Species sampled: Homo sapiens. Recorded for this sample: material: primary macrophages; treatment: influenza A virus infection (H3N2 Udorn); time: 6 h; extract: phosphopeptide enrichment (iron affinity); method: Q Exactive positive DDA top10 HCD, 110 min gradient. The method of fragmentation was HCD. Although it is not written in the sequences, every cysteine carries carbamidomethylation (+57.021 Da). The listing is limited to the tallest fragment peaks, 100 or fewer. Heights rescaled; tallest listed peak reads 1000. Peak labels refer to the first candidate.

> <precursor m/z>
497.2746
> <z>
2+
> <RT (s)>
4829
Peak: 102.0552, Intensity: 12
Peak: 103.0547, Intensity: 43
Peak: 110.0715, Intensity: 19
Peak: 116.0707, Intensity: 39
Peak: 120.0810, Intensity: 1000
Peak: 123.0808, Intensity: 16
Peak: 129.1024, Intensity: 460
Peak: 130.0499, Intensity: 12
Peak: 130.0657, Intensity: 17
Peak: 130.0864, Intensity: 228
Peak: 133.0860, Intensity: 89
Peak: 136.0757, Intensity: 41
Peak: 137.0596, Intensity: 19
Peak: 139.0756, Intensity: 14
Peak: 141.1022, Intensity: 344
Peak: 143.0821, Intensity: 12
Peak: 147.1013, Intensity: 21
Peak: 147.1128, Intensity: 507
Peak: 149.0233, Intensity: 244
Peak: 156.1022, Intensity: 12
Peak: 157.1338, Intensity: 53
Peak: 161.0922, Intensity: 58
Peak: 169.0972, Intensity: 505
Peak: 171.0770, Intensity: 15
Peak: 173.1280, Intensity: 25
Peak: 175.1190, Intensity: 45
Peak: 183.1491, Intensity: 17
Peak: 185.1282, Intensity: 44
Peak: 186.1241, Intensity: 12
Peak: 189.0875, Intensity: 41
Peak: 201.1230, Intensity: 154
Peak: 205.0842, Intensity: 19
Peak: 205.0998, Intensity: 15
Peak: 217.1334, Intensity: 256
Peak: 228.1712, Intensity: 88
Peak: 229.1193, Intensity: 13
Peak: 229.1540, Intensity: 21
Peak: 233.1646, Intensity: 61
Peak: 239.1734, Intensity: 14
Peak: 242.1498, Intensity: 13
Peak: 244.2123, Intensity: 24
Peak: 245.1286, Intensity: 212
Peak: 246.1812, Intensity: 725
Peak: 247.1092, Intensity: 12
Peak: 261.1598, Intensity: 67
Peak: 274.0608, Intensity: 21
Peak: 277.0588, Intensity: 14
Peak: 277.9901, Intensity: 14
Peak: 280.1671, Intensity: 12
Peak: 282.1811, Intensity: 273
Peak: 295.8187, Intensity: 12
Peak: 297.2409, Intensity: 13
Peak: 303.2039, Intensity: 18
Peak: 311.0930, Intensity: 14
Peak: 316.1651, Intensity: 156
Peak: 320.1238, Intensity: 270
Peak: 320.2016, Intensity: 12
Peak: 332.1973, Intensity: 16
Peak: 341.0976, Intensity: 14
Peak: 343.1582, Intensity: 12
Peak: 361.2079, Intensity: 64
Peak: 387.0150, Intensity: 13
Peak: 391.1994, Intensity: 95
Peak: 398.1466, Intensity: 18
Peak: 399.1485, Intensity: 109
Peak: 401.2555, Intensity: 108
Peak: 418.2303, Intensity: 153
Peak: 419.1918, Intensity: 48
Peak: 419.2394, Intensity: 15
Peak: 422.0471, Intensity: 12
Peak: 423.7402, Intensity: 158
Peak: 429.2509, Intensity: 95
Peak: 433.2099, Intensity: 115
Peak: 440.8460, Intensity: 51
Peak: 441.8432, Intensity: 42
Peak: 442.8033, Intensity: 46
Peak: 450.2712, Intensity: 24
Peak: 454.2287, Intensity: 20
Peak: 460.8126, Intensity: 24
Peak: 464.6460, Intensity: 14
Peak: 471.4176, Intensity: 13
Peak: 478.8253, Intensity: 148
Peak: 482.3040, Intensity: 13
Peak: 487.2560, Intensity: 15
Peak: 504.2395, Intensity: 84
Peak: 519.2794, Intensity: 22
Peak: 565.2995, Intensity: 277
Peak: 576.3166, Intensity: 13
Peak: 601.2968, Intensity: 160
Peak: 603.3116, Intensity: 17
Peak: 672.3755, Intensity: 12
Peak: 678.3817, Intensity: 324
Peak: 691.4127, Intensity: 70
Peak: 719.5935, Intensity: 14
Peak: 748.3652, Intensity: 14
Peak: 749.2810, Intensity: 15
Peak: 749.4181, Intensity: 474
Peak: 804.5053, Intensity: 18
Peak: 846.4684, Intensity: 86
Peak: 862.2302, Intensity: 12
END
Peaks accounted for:
147.1128 y1 +K
246.1812 y2 +V
361.2079 y3 +D
418.2303 y4 +G
565.2995 y5 +F
678.3817 y6 +L
749.4181 y7 +A
846.4684 y8 +P
423.7402 y8(2+)
245.1286 b2 +FP
316.1651 b3 +A
429.2509 b4 +L
576.3166 b5 +F
748.3652 b7 +GD
129.1024 y1-18
130.0864 y1-17
228.1712 y2-18
229.1540 y2-17
217.1334 a2
401.2555 a4
141.1022 int(PA-28)
157.1338 int(AL-28)
169.0972 int(PA)
185.1282 int(AL)
233.1646 int(LF-28)
261.1598 int(LF)
282.1811 int(PAL)
320.1238 int(FGD)
332.1973 int(ALF)
419.1918 int(FGDV)
433.2099 int(LFGD)
601.2968 int(PALFGD)
120.0810 F immonium
Interpretation: FPALFGDVK (very strong)
Calculated mass: 992.5331 Da
Protein's organism: Homo sapiens
Order not fixed by the main ion series: none